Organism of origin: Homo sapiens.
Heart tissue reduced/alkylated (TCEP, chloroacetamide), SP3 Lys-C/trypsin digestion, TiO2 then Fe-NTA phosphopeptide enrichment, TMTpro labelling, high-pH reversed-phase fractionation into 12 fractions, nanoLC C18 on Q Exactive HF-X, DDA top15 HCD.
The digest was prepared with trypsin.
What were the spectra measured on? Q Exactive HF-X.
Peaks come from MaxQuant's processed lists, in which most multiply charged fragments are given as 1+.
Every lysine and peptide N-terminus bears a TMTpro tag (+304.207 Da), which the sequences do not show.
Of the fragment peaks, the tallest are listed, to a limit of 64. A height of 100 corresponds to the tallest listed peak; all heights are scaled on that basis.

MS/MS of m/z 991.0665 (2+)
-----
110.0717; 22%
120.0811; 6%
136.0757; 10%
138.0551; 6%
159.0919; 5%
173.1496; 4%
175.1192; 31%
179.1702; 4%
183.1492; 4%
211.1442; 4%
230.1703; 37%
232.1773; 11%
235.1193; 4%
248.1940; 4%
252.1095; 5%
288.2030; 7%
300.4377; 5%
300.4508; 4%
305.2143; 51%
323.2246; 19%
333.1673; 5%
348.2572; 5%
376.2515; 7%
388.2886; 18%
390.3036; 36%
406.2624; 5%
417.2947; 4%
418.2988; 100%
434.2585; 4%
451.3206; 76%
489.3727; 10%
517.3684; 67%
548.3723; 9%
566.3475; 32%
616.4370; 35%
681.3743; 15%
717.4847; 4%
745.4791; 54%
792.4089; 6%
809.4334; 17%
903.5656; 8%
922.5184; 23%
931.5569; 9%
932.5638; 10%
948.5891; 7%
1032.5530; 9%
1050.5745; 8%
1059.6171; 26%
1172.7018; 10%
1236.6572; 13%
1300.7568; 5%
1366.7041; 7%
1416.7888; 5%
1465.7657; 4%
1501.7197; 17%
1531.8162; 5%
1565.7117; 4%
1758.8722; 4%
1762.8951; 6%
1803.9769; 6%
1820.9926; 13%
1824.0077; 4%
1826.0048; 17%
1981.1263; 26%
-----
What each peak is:
| m/z | ion |
|---|---|
| 451.3206 | y1 +K |
| 566.3475 | y2 +D |
| 681.3743 | y3 +D |
| 809.4334 | y4 +Q |
| 922.5184 | y5 +L |
| 1050.5745 | y6 +Q |
| 1236.6572 | y7 +W |
| 418.2988 | b1 +L |
| 517.3684 | b2 +V |
| 616.4370 | b3 +V |
| 745.4791 | b4 +E |
| 931.5569 | b5 +W |
| 1059.6171 | b6 +Q |
| 1172.7018 | b7 +L |
| 1300.7568 | b8 +Q |
| 792.4089 | y4-17 |
| 390.3036 | a1 |
| 489.3727 | a2 |
| 717.4847 | a4 |
| 903.5656 | a5 |
| 1981.1263 | p |
| 159.0919 | immonium W |
| 305.2143 | cleaved tag |
| 932.5638 | b5 isotope |
Suggested sequence: LVVEWQLQDDK
Assignment confidence: 0.99
Runners-up: n/a
PTMs: only the fixed ones | Chemical formula: C78[13C]14H147N17[15N]4O26 | Theoretical neutral mass: 1980.1177 Da | Error: +0.4 ppm | Intensity explained: 65% | Protein's organism: Homo sapiens | Measured neutral mass: 1980.118 Da | Order not fixed by the main ion series: none